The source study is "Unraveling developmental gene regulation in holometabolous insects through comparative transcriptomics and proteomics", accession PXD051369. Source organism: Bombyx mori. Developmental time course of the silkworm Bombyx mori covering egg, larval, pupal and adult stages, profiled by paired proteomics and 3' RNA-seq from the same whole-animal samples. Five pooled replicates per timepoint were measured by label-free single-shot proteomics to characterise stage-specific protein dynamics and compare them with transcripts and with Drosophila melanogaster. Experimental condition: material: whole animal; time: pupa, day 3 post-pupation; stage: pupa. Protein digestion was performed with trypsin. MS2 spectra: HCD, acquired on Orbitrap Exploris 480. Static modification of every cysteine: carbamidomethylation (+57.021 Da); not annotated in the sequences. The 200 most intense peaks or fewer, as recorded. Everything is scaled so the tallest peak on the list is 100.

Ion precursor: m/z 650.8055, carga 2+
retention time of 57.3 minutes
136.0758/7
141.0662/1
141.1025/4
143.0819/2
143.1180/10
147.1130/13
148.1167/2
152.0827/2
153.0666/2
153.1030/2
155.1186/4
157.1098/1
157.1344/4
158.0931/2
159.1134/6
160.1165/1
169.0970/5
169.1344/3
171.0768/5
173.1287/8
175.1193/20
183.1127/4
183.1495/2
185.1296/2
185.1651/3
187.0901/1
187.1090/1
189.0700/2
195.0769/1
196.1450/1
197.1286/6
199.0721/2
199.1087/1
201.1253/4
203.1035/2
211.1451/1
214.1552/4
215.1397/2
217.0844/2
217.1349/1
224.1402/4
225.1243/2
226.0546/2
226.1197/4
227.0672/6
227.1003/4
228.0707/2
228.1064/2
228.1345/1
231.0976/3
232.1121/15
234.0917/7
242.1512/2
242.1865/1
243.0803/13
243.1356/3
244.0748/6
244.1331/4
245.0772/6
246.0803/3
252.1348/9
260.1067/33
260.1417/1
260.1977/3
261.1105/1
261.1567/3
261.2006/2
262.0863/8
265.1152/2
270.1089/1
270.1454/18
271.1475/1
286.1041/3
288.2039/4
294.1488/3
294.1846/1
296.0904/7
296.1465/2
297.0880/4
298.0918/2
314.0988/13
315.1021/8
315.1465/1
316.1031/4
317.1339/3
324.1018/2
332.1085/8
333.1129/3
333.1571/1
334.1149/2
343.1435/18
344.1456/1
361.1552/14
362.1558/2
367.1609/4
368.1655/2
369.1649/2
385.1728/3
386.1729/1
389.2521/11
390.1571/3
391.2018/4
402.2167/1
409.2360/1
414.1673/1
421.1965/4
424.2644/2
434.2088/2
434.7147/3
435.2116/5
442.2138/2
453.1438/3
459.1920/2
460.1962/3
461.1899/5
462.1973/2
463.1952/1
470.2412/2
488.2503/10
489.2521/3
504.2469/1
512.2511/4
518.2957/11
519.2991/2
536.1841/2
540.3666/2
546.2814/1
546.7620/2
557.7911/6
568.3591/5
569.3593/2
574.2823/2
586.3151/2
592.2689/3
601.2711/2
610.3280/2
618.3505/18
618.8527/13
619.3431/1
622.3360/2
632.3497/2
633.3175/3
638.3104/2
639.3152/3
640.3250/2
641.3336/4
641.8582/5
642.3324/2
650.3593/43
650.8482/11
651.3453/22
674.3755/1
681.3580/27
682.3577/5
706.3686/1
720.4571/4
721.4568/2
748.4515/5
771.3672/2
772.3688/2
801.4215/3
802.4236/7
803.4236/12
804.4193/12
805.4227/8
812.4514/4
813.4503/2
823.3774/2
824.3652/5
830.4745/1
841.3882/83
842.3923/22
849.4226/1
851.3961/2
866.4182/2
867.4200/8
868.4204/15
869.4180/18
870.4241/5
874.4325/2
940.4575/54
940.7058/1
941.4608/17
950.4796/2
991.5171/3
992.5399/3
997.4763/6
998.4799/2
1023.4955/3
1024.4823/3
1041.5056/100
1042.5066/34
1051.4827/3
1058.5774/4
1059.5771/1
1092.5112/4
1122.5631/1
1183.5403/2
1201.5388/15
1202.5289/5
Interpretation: VCTVCYETLR
Match confidence: 0.99
PTMs: only the fixed ones | Elemental formula: C54H89N15O18S2 | Calculated monoisotopic mass: 1299.5951 Da | Intensity explained: 48% | Bonds covered: 9 of 9 | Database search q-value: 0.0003 | Taxon: Bombyx mori
Interpreted peaks: 136.0758 (imm. Y); 157.1098 (y_1-H2O); 158.0931 (y_1-NH3); 173.1287 (internal-TV-CO); 175.1193 (y_1); 183.1127 (internal-TV-H2O); 197.1286 (internal-TL-H2O); 201.1253 (internal-TV); 203.1035 (internal-ET-CO); 215.1397 (internal-TL); 231.0976 (internal-ET); 232.1121 (a_2); 234.0917 (internal-CT-CO); 244.0748 (internal-CT-H2O); 260.1067 (b_2); 261.1105 (b_2 iso1); 262.0863 (internal-CT); 288.2039 (y_2); 324.1018 (internal-CY); 333.1571 (a_3); 343.1435 (b_3-H2O); 344.1456 (b_3-H2O iso1); 361.1552 (b_3); 362.1558 (b_3 iso1); 389.2521 (y_3); 421.1965 (y_6++); 442.2138 (b_4-H2O); 453.1438 (internal-CYE); 512.2511 (y_8-H2O++); 518.2957 (y_4); 519.2991 (y_4 iso1); 592.2689 (y_9-H2O++); 601.2711 (y_9++); 681.3580 (y_5); 682.3577 (y_5 iso1); 823.3774 (y_6-H2O); 824.3652 (y_6-NH3); 841.3882 (y_6); 842.3923 (y_6 iso1); 940.4575 (y_7); 941.4608 (y_7 iso1); 1023.4955 (y_8-H2O); 1024.4823 (y_8-NH3); 1041.5056 (y_8); 1042.5066 (y_8 iso1); 1201.5388 (y_9)